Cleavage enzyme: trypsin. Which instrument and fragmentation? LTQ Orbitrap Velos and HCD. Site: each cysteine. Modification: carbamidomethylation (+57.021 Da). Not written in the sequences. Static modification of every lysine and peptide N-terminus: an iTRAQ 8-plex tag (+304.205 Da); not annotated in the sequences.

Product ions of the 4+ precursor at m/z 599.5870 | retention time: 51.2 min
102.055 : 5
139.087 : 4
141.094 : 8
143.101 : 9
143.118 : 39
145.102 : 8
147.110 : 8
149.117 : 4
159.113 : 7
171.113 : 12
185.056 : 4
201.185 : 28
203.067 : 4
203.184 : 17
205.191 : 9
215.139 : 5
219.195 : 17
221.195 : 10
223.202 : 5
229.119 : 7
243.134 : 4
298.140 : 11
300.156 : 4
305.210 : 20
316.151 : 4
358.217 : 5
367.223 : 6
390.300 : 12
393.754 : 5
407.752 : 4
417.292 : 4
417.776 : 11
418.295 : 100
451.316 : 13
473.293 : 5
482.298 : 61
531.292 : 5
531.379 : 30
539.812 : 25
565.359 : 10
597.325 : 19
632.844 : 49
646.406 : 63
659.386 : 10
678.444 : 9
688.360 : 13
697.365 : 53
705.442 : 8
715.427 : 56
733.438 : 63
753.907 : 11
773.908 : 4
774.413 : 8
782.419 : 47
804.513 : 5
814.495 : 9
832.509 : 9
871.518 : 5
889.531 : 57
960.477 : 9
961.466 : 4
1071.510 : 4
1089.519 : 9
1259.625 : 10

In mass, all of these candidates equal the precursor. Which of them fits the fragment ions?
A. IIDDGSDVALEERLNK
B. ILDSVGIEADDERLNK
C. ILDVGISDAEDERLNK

Chosen: B (ILDSVGIEADDERLNK).

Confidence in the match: firm
Annotated peaks:
102.055,imm. E
143.118,internal-GI-CO
171.113,internal-GI
185.056,internal-DS-H2O
203.067,internal-DS
215.139,internal-IE-CO
229.119,internal-LD
243.134,internal-IE
298.140,internal-LDS-H2O
300.156,internal-GIE
305.210,tag ion
316.151,internal-LDS
390.300,a1
417.776,y4++
418.295,b1
451.316,y1
473.293,y5-H2O++
482.298,y5++
531.292,y6-NH3++
531.379,b2
539.812,y6++
565.359,y2
597.325,y7++
632.844,y8++
646.406,b3
678.444,y3
688.360,y9-H2O++
697.365,y9++
705.442,a4
715.427,b4-H2O
733.438,b4
753.907,y10++
773.908,y11-NH3++
782.419,y11++
804.513,a5
814.495,b5-H2O
832.509,b5
871.518,b6-H2O
889.531,b6